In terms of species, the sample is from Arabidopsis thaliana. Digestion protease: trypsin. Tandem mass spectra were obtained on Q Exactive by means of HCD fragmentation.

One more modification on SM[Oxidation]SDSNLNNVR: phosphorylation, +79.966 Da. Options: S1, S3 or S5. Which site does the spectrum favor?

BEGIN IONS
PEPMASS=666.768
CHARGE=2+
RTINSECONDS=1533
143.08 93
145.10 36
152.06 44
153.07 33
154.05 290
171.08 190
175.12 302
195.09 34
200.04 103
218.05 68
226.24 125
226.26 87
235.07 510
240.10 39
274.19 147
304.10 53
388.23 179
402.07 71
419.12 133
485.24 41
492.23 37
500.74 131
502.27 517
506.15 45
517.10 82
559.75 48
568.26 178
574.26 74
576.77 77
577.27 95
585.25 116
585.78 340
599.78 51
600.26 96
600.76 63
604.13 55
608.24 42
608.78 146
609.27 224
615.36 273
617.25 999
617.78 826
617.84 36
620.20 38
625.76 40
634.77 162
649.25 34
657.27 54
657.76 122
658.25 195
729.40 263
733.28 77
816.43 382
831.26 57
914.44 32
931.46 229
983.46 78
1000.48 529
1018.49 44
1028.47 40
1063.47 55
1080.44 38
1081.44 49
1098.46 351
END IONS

Compatible with b2 at 235.07 and y9 at 1098.46: S3. Not compatible: S1. Compatible with b4 at 517.10, y7 at 816.43 and y8 at 931.46: S3. Not compatible: S5. It is on S3, making the peptide SM[Oxidation]S[Phospho]DSNLNNVR.

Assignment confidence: 99%
Interpreted peaks: y1 (175.12), y2 (274.19), y3 (388.23), y4 (502.27), y5 (615.36), y6 (729.40), y7 (816.43), y8 (931.46), y9 (1098.46), b2 (235.07), b3 (402.07), b4 (517.10), b5 (604.13), b7 (831.26), y4-NH3 (485.24), y8-NH3 (914.44), y9-H3PO4 (1000.48), y9-H2O (1080.44), y9-NH3 (1081.44), y9-H3PO4^2+ (500.74), y10-H3PO4^2+ (574.26), b2-CH4SO (171.08), b3-H3PO4 (304.10), b4-H3PO4 (419.12), b5-H3PO4 (506.15), b6-H3PO4 (620.20), b7-H3PO4 (733.28), prec-H3PO4^2+ (617.78), prec-CH4SO^2+ (634.77), prec-H2O^2+ (657.76), prec-NH3^2+ (658.25)